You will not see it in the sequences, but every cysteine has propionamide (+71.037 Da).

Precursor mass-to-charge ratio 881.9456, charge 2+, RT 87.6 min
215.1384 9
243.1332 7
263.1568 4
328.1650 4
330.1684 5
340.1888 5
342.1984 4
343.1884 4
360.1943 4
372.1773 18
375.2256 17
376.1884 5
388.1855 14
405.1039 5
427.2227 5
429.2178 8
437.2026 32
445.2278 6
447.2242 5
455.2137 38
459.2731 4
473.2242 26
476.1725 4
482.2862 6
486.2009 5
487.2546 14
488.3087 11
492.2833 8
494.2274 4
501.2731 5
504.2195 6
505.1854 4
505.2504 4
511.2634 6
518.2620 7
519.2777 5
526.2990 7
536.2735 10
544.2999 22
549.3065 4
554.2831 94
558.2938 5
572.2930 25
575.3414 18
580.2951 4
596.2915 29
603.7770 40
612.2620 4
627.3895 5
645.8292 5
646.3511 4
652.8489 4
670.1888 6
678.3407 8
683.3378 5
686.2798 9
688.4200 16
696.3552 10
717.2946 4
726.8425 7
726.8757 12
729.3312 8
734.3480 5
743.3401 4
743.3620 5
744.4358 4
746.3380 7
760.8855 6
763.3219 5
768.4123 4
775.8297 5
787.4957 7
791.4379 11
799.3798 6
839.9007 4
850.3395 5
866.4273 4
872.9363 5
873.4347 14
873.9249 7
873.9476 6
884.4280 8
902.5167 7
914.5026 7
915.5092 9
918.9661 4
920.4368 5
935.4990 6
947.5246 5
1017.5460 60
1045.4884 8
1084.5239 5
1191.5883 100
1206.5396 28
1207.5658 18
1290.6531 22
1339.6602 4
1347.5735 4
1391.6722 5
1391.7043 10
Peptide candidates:
* ELETVCN[Deamidated]DVLSLLDK | 99%
PTMs: deamidation on N7; Calculated monoisotopic mass: 1761.8706 Da; Precursor error: +3.4 ppm; Share of listed intensity explained: 54%; Order not shown by the fragments: E1-L2, L13-K15
Ion assignments:
ion	m/z
y3	375.23
y4	488.31
y5	575.34
y6	688.42
y7	787.50
y8	902.52
y9	1017.55
y10	1191.59
y10++	596.29
y11	1290.65
y11++	645.83
y12	1391.70
y12++	696.36
y13++	760.89
b2	243.13
b3	372.18
b4	473.22
b5	572.29
b6	746.34
b4-H2O	455.21
b5-H2O	554.28
a2	215.14
a4	445.23
a5	544.30
prec-H2O++	872.94
prec-NH3++	873.43
int ETV	330.17
int CN[Deamidated]D	405.10

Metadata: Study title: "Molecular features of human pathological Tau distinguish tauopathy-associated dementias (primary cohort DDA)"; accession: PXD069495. Organism(s): Homo sapiens. Recorded for this sample: material: cerebral cortex; clinical group: chronic traumatic encephalopathy; extract: sarkosyl-insoluble fraction. The peptides come from proteins digested with trypsin. Mass spectrometer: timsTOF Pro.